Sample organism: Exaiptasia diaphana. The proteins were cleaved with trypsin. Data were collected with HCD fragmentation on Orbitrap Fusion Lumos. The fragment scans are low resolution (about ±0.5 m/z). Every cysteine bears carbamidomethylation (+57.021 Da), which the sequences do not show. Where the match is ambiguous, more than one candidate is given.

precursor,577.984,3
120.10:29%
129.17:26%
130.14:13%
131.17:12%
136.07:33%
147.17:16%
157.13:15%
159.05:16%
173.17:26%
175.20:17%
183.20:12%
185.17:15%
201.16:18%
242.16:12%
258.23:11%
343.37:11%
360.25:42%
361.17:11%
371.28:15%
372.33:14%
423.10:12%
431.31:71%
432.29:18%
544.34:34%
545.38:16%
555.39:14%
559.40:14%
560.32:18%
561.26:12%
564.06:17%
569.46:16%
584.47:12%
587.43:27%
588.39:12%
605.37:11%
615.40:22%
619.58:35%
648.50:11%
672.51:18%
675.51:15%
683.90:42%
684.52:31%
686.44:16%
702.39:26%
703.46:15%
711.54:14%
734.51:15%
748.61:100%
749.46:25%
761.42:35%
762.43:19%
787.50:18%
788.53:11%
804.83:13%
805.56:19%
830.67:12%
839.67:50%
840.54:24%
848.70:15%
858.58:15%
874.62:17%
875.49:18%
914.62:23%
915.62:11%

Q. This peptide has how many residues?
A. 16 residues long.

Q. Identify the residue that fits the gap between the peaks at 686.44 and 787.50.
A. The two peaks differ by 101.06; this matches threonine (T), residue mass 101.05.

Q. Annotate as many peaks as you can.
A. 761.42 (b7), 136.07 (imm Y), 587.43 (y5), 702.39 (y13(2+)), 762.43 (b7 13C), 787.50 (y7), 874.62 (b8), 686.44 (y6), 147.17 (y1), 858.58 (y8), 371.28 (y3-17), 588.39 (y5 13C), 242.16 (y2-18), 788.53 (y7 13C)

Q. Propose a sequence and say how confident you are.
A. DRGPYTALATVAQQLK
Confidence: almost certain

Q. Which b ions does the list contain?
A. b7 and b8.

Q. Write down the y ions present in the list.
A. y1, y5, y6, y7, y8 and y13.

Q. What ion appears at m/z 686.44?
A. That peak, m/z 686.44, is y6: the last 6 residues (VAQQLK), charge 1+.